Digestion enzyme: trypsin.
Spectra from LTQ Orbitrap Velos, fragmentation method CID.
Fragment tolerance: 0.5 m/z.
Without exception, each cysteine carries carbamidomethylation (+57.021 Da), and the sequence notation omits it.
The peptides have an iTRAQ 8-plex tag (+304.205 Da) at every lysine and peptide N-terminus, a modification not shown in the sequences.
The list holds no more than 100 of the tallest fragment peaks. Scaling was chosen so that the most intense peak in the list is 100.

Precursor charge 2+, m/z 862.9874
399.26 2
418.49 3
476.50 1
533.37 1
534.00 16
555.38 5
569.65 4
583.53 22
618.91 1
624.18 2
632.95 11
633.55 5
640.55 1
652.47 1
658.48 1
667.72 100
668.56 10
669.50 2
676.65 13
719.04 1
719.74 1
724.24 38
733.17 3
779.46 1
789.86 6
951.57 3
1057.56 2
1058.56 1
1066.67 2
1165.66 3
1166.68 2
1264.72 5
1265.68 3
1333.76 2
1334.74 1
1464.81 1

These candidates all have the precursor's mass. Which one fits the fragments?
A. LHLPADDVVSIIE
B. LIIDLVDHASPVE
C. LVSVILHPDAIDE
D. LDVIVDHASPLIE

A = LHLPADDVVSIIE. Tally of matched b and y ions: 16 for A, 2 for B, 4 for C and 6 for D.

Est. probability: 99%
Peak assignments: 418.49 b1 | 534.00 b7^2 | 555.38 b2 | 583.53 b8^2 | 632.95 b9^2 | 667.72 b10-H2O^2 | 676.65 b10^2 | 724.24 b11-H2O^2 | 733.17 b11^2 | 951.57 b6 | 1057.56 y10 | 1058.56 y10 13C | 1066.67 b7 | 1165.66 b8 | 1166.68 b8 13C | 1264.72 b9 | 1265.68 b9 13C | 1333.76 b10-H2O